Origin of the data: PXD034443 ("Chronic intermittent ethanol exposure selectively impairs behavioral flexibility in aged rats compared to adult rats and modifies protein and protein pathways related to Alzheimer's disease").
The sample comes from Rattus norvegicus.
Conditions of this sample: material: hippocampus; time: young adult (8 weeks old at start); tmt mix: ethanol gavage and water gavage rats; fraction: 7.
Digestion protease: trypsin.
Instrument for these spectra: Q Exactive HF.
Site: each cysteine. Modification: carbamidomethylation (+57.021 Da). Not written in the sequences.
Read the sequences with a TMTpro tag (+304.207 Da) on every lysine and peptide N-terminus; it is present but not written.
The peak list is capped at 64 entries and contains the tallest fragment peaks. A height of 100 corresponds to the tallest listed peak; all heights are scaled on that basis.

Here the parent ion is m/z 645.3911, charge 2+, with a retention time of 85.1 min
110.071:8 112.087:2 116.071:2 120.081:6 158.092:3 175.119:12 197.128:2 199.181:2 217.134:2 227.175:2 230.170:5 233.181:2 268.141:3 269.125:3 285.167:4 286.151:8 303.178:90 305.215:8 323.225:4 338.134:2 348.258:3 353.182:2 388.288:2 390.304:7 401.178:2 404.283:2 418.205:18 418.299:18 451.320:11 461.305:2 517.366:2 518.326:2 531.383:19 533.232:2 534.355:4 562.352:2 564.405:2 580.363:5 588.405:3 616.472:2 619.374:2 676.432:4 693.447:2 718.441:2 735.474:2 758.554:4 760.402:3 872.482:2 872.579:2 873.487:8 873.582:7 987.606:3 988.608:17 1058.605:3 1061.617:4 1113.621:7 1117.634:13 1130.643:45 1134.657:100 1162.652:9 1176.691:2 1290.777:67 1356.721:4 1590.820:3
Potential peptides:
#1 LLILDDQR: 0.99
PTMs: only the fixed ones
Chemical formula: C51[13C]7H101N13[15N]2O17
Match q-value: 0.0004
Protein: Glucosylceramidase (Gba1, B2RYC9)
Position in protein: 296-303
Neutral mass: 1288.768 Da
Residues whose order the peaks leave open: none
What each peak is:
175.12 → y1 +R
303.18 → y2 +Q
418.21 → y3 +D
533.23 → y4 +D
872.48 → y7 +LIL
418.30 → b1 +L
531.38 → b2 +L
872.58 → b5 +ILD
987.61 → b6 +D
158.09 → y1-NH3
285.17 → y2-H2O
286.15 → y2-NH3
401.18 → y3-NH3
390.30 → a1
616.47 → a3
112.09 → imm R-NH3
305.22 → intact tag